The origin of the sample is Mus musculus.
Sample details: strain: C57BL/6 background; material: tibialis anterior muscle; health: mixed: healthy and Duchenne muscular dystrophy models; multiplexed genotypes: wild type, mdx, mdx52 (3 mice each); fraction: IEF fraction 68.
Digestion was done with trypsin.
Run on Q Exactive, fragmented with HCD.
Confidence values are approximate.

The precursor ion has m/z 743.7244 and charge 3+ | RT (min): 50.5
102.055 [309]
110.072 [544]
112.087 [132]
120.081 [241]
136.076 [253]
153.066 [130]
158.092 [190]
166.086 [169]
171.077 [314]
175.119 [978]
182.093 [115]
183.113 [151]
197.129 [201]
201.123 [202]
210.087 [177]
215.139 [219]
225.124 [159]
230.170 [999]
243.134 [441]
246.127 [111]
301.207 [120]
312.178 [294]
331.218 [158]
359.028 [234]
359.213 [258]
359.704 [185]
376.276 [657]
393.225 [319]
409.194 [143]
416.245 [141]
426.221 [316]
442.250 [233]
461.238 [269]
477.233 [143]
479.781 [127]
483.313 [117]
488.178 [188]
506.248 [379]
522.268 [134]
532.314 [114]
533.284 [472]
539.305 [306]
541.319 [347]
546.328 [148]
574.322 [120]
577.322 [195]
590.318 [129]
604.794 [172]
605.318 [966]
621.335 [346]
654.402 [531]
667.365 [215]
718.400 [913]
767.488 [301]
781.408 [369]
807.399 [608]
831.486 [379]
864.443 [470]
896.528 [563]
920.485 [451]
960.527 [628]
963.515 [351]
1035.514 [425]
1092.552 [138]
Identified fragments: 175.119 [y1], 312.178 [y2], 426.221 [y3], 539.305 [y4], 667.365 [y5], 781.408 [y6], 359.213 [b1], 506.248 [b2], 605.318 [b3], 718.400 [b4], 831.486 [b5], 960.527 [b6], 158.092 [y1-NH3], 409.194 [y3-NH3], 864.443 [y7-CH4SO], 963.515 [y8-CH4SO], 1092.552 [y9-CH4SO], 442.250 [b2-CH4SO], 541.319 [b3-CH4SO], 654.402 [b4-CH4SO], 767.488 [b5-CH4SO], 896.528 [b6-CH4SO], 331.218 [a1], 577.322 [a3], 102.055 [imm. E], 110.072 [imm. H], 112.087 [imm. R-NH3], 230.170 [intact tag]
Peptide: [TMT6plex]-EM[Oxidation]VLLEIEVM[Oxidation]NQLNHR
Est. probability: 99%
PTMs: a TMT 6/10/11-plex tag on the N-terminus, oxidation on M2 and oxidation on M10 | Bond coverage: 12 of 15 | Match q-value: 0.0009 | Species: Mus musculus | Measured neutral mass: 2228.151 Da